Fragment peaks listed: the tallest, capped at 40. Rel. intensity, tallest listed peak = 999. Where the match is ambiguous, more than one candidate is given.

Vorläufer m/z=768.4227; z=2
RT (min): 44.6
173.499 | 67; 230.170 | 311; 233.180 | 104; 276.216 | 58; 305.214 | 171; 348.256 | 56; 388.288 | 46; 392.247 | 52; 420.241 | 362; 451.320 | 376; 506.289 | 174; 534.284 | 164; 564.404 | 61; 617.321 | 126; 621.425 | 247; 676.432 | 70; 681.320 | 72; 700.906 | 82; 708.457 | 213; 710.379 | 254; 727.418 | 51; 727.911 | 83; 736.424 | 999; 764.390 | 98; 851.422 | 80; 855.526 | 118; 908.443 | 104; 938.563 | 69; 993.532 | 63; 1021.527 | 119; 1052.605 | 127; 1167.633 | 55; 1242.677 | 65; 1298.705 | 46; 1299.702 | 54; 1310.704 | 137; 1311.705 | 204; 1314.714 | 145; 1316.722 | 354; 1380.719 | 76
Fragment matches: 305.214 -> whole tag; 392.247 -> a1; 420.241 -> b1; 451.320 -> y1; 506.289 -> a2; 534.284 -> b2; 564.404 -> y2; 617.321 -> b3-CH4SO; 621.425 -> y3; 681.320 -> b3; 708.457 -> y4; 736.424 -> parent-CH4SO++; 764.390 -> b4-CH4SO; 851.422 -> b5-CH4SO; 855.526 -> y5; 908.443 -> b6-CH4SO; 938.563 -> y6-CH4SO; 1021.527 -> b7-CH4SO; 1052.605 -> y7-CH4SO
Call: [TMTpro]-DNM[Oxidation]FSGLK[TMTpro]
Confidence in the match: high
Modified residues: a TMTpro tag on the N-terminus, oxidation on M3 and a TMTpro tag on K8
Formula: C55[13C]14H112N12[15N]4O20S
Calculated monoisotopic mass: 1534.8311 Da
Precursor mass error: -0.1 ppm
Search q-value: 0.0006
Protein's organism: Rattus norvegicus
Measured neutral mass: 1534.831 Da
Order not fixed by the main ion series: none

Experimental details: The analysed material came from Rattus norvegicus. Conditions of this sample: material: whole brain. Protein cleavage by trypsin. Measured on Orbitrap Fusion (HCD).